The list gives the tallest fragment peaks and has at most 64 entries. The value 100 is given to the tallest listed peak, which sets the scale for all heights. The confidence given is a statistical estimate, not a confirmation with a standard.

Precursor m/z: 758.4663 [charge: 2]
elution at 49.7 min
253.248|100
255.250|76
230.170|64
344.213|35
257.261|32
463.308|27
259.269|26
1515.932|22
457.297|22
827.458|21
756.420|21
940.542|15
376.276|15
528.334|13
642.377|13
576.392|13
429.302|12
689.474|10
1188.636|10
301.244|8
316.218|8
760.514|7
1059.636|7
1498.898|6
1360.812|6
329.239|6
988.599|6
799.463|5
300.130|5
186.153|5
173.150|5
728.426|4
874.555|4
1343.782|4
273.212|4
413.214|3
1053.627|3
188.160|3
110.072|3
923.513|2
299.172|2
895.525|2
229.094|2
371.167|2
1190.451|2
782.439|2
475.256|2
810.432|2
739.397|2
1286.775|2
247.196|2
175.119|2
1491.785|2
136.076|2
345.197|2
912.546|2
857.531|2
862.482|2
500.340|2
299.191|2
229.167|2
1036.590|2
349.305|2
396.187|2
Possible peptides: {"[TMT6plex]-NLANNALISK[TMT6plex]": "confident"}
Mods: a TMT 6/10/11-plex tag on the N-terminus and a TMT 6/10/11-plex tag on K10; Molecular formula: C61[13C]8H120N16[15N]2O19; Monoisotopic mass: 1514.9186 Da; Error: -0.4 ppm; Intensity explained: 53%; Bond coverage: 9 of 9; Organism: Pisum sativum; Neutral mass: 1514.918 Da; Order not fixed by the main ion series: none
Explained peaks: 230.170 [whole tag], 299.172 [internal-LAN], 300.130 [internal-ANN], 316.218 [a1], 344.213 [b1], 371.167 [internal-ANNA], 376.276 [y1], 413.214 [internal-LANN], 429.302 [a2], 457.297 [b2], 463.308 [y2], 500.340 [a3], 528.334 [b3], 576.392 [y3], 642.377 [b4], 689.474 [y4], 728.426 [a5], 739.397 [b5-NH3], 756.420 [b5], 760.514 [y5], 799.463 [a6], 810.432 [b6-NH3], 827.458 [b6], 857.531 [y6-NH3], 874.555 [y6], 912.546 [a7], 923.513 [b7-NH3], 940.542 [b7], 988.599 [y7], 1036.590 [b8-NH3], 1053.627 [b8], 1059.636 [y8], 1515.932 [prec]

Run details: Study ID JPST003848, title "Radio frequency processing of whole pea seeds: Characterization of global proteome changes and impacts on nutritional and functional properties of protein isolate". The sample was taken from Lathyrus oleraceus subsp. oleraceus. Recorded for this sample: material: seed protein isolate. Proteins were subjected to digestion with trypsin. Mass spectrometer: Q Exactive.